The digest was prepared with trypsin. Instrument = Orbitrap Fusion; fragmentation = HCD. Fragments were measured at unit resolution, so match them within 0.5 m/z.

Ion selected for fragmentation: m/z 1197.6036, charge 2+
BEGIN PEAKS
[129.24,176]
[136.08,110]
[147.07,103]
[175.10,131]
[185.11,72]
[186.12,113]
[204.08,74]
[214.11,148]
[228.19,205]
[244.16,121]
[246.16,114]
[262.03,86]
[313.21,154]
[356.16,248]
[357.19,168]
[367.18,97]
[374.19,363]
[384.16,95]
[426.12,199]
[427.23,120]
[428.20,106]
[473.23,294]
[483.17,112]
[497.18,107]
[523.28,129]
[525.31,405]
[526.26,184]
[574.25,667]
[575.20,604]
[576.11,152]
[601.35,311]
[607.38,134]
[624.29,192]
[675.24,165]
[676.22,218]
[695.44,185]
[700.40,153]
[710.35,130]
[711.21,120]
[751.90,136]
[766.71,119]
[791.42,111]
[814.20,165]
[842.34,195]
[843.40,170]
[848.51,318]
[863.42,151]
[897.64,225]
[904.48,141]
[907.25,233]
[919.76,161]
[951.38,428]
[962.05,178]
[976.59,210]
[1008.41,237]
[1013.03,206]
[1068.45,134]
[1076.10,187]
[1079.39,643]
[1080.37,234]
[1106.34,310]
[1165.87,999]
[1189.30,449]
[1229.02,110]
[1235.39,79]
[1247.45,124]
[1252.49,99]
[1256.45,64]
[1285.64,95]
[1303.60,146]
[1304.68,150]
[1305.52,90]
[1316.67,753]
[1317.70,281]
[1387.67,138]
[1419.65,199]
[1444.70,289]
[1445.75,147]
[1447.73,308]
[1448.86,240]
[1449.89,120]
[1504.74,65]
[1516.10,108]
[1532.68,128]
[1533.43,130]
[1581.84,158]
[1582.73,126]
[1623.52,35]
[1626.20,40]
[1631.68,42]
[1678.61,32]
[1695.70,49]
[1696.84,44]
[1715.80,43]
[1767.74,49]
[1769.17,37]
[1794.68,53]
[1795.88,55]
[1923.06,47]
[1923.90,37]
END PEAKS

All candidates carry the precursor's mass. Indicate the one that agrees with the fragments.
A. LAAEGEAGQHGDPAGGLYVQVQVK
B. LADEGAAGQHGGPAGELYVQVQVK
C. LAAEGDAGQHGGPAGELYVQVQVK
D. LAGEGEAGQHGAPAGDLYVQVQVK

The answer is LAGEGEAGQHGAPAGDLYVQVQVK, option D. Matched b and y fragment ions: 14 for A, 16 for B, 16 for C and 20 for D.

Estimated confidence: 99%
Peak identities: y1 at 147.07, y2 at 246.16, y3 at 374.19, y4 at 473.23, y5 at 601.35, y6 at 700.40, y7 at 863.42, y8 at 976.59, y12 at 1316.67, y13 at 1387.67, y14 at 1444.70, y15 at 1581.84, y15²⁺ at 791.42, b2 at 185.11, b5 at 428.20, b15 at 1303.60, y3-H2O at 356.16, b15-H2O at 1285.64, a3 at 214.11, imm. Y at 136.08, b15+i at 1304.68, y12+i at 1317.70, y14+i at 1445.75, y15+i at 1582.73